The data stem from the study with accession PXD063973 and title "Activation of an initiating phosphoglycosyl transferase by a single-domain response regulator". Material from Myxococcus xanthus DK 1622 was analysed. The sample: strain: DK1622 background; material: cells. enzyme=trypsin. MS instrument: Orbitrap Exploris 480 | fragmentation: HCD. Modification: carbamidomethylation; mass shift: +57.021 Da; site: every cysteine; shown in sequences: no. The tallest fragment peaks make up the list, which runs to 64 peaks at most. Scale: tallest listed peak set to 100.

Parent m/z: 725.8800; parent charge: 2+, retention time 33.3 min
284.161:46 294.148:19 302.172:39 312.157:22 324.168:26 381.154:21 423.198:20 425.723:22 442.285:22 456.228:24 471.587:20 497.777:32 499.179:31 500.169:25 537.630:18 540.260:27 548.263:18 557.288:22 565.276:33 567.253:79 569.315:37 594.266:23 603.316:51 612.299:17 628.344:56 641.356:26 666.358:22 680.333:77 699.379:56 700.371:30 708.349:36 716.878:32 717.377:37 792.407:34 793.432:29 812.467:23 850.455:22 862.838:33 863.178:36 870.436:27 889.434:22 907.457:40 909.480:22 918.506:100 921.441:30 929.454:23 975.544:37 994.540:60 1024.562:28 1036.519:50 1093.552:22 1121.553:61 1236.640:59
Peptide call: TLSLENLIDQHAP
Reliability: 0.99
Also possible: none close
Modifications: none
Elemental formula: C63H103N17O22
Calculated monoisotopic mass: 1449.7464 Da
Bonds covered: 8 of 12
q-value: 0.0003
Taxon: Myxococcus xanthus
Order not shown by the fragments: T1-L2, D9-Q10, H11-P13
Ion assignments: 324.168 = y3; 567.253 = y5; 680.333 = y6; 793.432 = y7; 907.457 = y8; 1036.519 = y9; 1236.640 = y11; 302.172 = b3; 666.358 = y12-H2O(2+); 284.161 = b3-H2O; 716.878 = prec-H2O(2+); 717.377 = prec-NH3(2+); 381.154 = internal DQH